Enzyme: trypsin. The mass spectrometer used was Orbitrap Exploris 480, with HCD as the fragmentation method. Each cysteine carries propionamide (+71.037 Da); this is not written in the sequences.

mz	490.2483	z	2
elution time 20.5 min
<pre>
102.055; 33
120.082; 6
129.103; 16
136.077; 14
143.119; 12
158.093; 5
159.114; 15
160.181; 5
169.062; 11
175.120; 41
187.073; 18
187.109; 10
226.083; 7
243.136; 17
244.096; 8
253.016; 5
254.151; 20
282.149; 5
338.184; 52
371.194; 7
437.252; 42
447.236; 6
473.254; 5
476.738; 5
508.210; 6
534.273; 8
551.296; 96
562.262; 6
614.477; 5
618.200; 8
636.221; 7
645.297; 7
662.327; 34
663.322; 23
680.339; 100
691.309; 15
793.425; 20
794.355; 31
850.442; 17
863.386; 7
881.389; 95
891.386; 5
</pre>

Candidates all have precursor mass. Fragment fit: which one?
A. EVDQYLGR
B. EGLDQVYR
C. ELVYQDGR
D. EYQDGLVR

B, i.e. EGLDQVYR. Looking at matched b and y ions, we get 2 for A, 7 for B, 3 for C and 2 for D.

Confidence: near certain
Fragment assignments: y1 = 175.12; y2 = 338.18; y3 = 437.25; y5 = 680.34; y6 = 793.43; y7 = 850.44; b2 = 187.07; y1-NH3 = 158.09; y5-H2O = 662.33; b2-H2O = 169.06; b3-H2O = 282.15; a1 = 102.06; DQ internal = 244.10; Imm-Y = 136.08